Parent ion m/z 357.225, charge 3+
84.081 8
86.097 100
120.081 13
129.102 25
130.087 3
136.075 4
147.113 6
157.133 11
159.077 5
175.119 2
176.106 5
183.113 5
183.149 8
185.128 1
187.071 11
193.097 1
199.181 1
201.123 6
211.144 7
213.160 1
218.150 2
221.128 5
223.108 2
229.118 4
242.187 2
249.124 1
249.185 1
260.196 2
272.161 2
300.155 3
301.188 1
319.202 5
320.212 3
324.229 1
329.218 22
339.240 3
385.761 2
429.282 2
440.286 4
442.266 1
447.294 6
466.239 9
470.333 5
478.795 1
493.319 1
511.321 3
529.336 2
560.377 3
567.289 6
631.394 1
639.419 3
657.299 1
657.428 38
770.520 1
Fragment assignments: 86.097 [L/I immonium] | 657.428 [y6] | 129.102 [y1-H2O] | 329.218 [y6(2+)] | 187.071 [int(DA)] | 157.133 [int(AI-CO)] | 84.081 [K-NH3 immonium] | 183.149 [int(IP-CO)] | 211.144 [int(IP)] | 201.123 [a2] | 447.294 [y4] | 147.113 [y1] | 319.202 [y3] | 159.077 [int(DA-CO)] | 440.286 [int(PIKT)] | 229.118 [b2] | 560.377 [y5] | 339.240 [int(PIK)] | 320.212 [y6-H2O(2+)] | 300.155 [b3] | 511.321 [int(PIKTA)] | 130.087 [y1-NH3] | 639.419 [y6-H2O] | 429.282 [y4-H2O] | 385.761 [y7(2+)] | 272.161 [a3] | 242.187 [int(IK)] | 218.150 [y2] | 324.229 [int(IPI)] | 301.188 [y3-H2O] | 770.520 [y7] | 185.128 [int(AI)] | 478.795 [y9(2+)]
First choice: LDAIPIKTAK 0.99
Modifications: none; Theoretical neutral mass: 1068.6543 Da; Bonds covered: 9 of 9; Species: Mus musculus

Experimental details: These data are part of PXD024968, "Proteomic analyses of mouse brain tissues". The sample under study is from Mus musculus. Digestion protease: trypsin. The measurements used Q Exactive HF as the mass spectrometer and HCD for fragmentation.